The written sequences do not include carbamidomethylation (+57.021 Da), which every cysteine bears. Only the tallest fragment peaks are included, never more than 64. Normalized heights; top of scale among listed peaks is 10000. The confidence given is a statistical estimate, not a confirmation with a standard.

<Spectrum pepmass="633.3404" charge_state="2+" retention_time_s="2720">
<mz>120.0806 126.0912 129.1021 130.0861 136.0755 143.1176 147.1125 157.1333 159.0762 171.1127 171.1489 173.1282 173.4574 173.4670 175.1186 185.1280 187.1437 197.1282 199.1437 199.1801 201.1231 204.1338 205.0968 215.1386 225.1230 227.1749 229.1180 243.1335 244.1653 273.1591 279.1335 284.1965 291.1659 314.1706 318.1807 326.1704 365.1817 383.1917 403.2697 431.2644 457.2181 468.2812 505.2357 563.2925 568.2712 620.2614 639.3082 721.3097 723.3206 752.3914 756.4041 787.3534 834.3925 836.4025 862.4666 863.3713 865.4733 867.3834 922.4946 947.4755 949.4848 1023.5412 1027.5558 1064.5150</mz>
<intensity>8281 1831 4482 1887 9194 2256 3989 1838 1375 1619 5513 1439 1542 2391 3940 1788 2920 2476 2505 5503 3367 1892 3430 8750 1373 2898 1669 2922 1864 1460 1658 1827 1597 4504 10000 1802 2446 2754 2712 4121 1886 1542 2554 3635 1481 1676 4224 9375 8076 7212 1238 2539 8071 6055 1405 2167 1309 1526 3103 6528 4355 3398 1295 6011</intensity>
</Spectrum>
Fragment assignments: 147.1125 -> y_1, 204.1338 -> y_2, 291.1659 -> y_3, 568.2712 -> y_5, 639.3082 -> y_6, 752.3914 -> y_7, 865.4733 -> y_8, 922.4946 -> y_9, 1023.5412 -> y_10, 243.1335 -> b_2, 129.1021 -> y_1-H2O, 130.0861 -> y_1-NH3, 225.1230 -> b_2-H2O, 326.1704 -> b_3-H2O, 383.1917 -> b_4-H2O, 215.1386 -> a_2, 284.1965 -> internal-GIL, 136.0755 -> imm. Y
Candidate: ELTGILANYSGK - almost certain
PTMs: none
Molecular formula: C56H92N14O19
Intensity explained: 29%
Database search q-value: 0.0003
Neutral mass: 1264.666 Da

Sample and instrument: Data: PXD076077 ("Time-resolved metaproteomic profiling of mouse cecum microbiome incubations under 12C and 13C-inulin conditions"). Cecal microbial cells incubated anaerobically at 37 °C in 10-fold diluted Gifu medium with 4 g/l inulin or U-13C-inulin; proteins trypsin-digested; label-free DDA LC-MS/MS on Orbitrap Fusion. Protease used: trypsin. For these measurements the instrument was Orbitrap Fusion and fragmentation was done by HCD.